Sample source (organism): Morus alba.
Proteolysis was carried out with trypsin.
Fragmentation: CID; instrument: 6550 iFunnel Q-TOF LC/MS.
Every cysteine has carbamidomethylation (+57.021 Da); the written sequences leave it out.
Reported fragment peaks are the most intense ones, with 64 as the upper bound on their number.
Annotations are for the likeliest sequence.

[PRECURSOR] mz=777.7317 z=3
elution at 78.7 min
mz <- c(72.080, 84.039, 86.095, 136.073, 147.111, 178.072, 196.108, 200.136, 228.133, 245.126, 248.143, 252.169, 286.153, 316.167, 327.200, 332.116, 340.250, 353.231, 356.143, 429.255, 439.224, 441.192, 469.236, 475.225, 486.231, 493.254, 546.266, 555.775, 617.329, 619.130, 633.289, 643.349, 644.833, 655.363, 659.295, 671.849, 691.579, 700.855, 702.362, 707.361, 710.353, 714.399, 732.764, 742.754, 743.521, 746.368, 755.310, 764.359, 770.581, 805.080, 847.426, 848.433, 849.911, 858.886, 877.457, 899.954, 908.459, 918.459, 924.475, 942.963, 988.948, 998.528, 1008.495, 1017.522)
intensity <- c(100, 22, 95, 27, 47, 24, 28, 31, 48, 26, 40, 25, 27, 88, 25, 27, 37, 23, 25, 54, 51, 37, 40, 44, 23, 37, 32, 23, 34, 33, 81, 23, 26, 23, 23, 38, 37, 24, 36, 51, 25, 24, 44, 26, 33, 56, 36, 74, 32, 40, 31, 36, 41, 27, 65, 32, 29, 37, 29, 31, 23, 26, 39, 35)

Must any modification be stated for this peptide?
No, none to report.

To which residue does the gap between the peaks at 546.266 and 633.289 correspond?
It works out to 87.023, which fits serine (S) (residue mass 87.032).

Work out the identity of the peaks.
y(4) 475.225 | y(5) 546.266 | y(6) 633.289 | y(7) 746.368 | y(8) 847.426 | y(9) 918.459 | y(10) 1017.522 | y(17)²⁺ 908.459 | b(3) 316.167 | b(4) 429.255 | b(6) 617.329 | b(7) 714.399 | y(2)-H2O 286.153 | y(13)-NH3²⁺ 671.849 | y(17)-NH3²⁺ 899.954 | y(18)-H2O²⁺ 942.963 | int. PEE 356.143 | immonium V 72.080 | immonium L/I 86.095

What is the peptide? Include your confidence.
{"ALMISTPEEITQVATISANGER": 0.99}

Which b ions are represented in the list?
b3, b4, b6 and b7.

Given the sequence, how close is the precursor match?
The theoretical m/z is 777.7335, which gives an error of -2.4 ppm.

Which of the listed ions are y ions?
y4, y5, y6, y7, y8, y9, y10 and y17.